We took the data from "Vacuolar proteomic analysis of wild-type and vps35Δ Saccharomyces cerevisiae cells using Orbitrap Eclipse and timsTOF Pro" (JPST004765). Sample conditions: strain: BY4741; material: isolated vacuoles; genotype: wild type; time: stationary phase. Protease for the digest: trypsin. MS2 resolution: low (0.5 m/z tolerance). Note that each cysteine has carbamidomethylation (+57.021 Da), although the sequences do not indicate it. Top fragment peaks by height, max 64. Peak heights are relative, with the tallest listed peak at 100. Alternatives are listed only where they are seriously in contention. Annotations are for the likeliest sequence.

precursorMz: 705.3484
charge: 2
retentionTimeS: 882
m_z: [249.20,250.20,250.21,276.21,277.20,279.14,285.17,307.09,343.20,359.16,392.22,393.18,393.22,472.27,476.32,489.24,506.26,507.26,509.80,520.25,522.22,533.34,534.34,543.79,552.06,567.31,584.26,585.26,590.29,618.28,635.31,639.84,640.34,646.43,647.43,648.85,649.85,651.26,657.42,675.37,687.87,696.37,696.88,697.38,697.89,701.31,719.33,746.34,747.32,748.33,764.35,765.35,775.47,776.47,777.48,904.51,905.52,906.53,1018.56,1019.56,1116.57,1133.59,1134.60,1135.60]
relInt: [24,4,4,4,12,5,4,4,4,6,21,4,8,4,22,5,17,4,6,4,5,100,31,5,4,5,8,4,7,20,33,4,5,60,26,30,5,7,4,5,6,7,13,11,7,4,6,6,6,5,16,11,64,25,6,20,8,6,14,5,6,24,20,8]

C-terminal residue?
That is arginine (R).

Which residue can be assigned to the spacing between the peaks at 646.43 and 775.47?
The gap is 129.04, which matches glutamate (E), residue mass 129.04.

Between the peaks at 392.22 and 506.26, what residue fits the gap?
With a residue mass of 114.04, asparagine (N) matches the gap of 114.04.

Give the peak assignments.
276.21 y2 +TR, 476.32 y4 +SL, 533.34 y5 +G, 646.43 y6 +I, 775.47 y7 +E, 904.51 y8 +E, 1018.56 y9 +N, 509.80 y9 2+, 1133.59 y10 +D, 567.31 y10 2+, 648.85 y11 2+ +Y, 277.20 b2 +LY, 392.22 b3 +D, 506.26 b4 +N, 635.31 b5 +E, 764.35 b6 +E, 1134.60 b10, 489.24 b4-NH3, 618.28 b5-NH3, 746.34 b6-H2O, 249.20 a2, 696.37 precursor-H2O 2+, 393.18 b3 13C, 507.26 b4 13C, 534.34 y5 13C, 647.43 y6 13C, 776.47 y7 13C, 905.52 y8 13C, 1019.56 y9 13C, 1135.60 b10 13C

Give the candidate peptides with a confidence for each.
LYDNEEIGSLTR (0.99)